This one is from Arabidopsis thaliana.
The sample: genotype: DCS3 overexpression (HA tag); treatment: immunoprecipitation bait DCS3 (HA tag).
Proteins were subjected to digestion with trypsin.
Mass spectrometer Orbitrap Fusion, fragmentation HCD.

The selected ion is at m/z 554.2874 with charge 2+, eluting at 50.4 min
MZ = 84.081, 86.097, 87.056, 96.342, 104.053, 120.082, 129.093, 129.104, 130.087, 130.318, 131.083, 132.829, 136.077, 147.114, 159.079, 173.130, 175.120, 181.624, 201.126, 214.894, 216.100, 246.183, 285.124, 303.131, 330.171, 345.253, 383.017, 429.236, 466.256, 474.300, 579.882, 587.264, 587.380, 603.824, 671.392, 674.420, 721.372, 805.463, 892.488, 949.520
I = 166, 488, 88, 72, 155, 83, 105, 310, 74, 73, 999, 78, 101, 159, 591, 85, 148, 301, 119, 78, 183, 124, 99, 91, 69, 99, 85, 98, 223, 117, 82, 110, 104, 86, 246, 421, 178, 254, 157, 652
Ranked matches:
- SAGSMSLEVVK (99%)
Formula: C46H82N12O17S
Error: -3.5 ppm
Matched intensity: 75%
Backbone bonds with an ion: 9 of 10
Measured neutral mass: 1106.560 Da
Residues whose order the peaks leave open: S1-A2
Annotated peaks:
m/z 131.083: a2
m/z 949.520: y9
m/z 159.079: b2
m/z 86.097: imm. L/I
m/z 674.420: y6
m/z 129.104: y1-18
m/z 805.463: y7
m/z 466.256: y9-18^2
m/z 216.100: b3
m/z 84.081: imm. K-17
m/z 147.114: y1
m/z 892.488: y8
m/z 104.053: imm. M
m/z 246.183: y2
m/z 201.126: SL internal
m/z 474.300: y4
m/z 587.380: y5
m/z 345.253: y3
m/z 285.124: b4-18
m/z 429.236: SLEV internal
m/z 303.131: b4
m/z 173.130: SL-28 internal
m/z 130.087: y1-17
m/z 330.171: SLE internal